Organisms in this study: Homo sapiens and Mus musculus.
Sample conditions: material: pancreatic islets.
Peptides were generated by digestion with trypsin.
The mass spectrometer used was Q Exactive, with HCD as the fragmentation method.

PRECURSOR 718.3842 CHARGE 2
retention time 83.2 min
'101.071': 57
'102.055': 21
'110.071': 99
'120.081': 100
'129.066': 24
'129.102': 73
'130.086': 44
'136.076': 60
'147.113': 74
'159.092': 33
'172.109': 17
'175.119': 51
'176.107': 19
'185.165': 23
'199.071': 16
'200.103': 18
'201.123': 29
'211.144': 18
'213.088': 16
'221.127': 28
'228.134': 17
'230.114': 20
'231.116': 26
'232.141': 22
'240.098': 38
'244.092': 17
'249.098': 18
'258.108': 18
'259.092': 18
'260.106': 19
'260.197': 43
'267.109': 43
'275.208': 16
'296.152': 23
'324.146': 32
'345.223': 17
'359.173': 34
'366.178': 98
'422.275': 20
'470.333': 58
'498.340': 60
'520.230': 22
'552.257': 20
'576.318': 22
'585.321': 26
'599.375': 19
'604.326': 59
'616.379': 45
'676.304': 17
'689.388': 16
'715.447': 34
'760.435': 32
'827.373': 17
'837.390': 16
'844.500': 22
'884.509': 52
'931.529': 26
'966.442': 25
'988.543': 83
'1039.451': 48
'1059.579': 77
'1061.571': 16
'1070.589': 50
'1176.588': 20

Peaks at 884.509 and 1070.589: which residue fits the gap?
gap=186.080; residue=tryptophan (W); residue mass=186.079

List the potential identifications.
VEHWGLDEPLLK
Confidence: 0.90

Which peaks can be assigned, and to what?
147.113 = y1, 260.197 = y2, 470.333 = y4, 599.375 = y5, 884.509 = y8, 1070.589 = y9, 604.326 = y10++, 366.178 = b3, 552.257 = b4, 837.390 = b7, 129.102 = y1-H2O, 130.086 = y1-NH3, 201.123 = a2, 102.055 = E immonium, 110.071 = H immonium, 159.092 = W immonium

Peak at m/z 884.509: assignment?
m/z 884.509, ion y8, the last 8 residues (GLDEPLLK), charge 1+.

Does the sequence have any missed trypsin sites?
No.

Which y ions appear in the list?
y1, y2, y4, y5, y8, y9 and y10.